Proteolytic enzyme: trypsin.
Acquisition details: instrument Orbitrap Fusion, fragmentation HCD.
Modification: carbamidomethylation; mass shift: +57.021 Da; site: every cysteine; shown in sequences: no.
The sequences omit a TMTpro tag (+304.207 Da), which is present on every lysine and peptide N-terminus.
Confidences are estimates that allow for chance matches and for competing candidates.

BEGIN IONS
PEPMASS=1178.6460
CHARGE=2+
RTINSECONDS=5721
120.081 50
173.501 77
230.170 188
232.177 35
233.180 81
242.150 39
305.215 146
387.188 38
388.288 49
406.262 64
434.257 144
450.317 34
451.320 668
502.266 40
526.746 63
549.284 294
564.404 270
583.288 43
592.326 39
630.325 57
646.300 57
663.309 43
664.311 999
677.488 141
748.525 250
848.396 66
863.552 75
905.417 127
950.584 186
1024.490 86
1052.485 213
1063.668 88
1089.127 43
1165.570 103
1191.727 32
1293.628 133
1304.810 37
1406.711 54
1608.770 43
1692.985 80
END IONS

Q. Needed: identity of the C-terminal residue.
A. K (lysine).

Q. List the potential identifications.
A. EDDPSGFLQISDALIK (99%)

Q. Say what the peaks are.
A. 451.320 is y1 | 564.404 is y2 | 677.488 is y3 | 748.525 is y4 | 863.552 is y5 | 950.584 is y6 | 1063.668 is y7 | 1191.727 is y8 | 1304.810 is y9 | 1692.985 is y13 | 434.257 is b1 | 549.284 is b2 | 664.311 is b3 | 848.396 is b5 | 905.417 is b6 | 1052.485 is b7 | 1165.570 is b8 | 1293.628 is b9 | 1406.711 is b10 | 1608.770 is b12 | 646.300 is b3-H2O | 406.262 is a1 | 1024.490 is a7 | 242.150 is internal-LQ | 387.188 is internal-ISDA | 502.266 is internal-PSGFL | 630.325 is internal-PSGFLQ | 120.081 is Imm-F | 305.215 is intact tag

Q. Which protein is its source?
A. Tripartite motif-containing 67 (Trim67, D3ZTX1), residues 439 to 454.

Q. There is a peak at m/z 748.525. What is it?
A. m/z 748.525, ion y4, the last 4 residues (ALIK), charge 1+.